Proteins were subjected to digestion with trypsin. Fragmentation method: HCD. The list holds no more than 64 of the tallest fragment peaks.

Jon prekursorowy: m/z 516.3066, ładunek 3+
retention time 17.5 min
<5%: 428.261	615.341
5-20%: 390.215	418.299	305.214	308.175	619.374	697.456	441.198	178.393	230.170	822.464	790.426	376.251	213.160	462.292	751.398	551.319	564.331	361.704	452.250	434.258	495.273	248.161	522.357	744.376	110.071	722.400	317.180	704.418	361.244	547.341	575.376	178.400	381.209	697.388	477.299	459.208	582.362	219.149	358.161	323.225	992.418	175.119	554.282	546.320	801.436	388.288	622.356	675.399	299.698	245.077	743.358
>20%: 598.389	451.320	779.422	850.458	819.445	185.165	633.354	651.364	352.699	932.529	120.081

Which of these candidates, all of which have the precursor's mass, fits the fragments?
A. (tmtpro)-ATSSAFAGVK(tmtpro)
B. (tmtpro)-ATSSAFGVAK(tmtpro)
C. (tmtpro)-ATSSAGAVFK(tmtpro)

C = (tmtpro)-ATSSAGAVFK(tmtpro). A count of matched b and y ions gives 6 for A, 7 for B and 11 for C.

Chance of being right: 0.99
Explained peaks: 120.081 = F immonium, 299.698 = y2++, 305.214 = intact tag, 376.251 = b1, 451.320 = y1, 477.299 = b2, 546.320 = b3-H2O, 564.331 = b3, 598.389 = y2, 633.354 = b4-H2O, 651.364 = b4, 697.456 = y3, 722.400 = b5, 779.422 = b6, 822.464 = a7, 850.458 = b7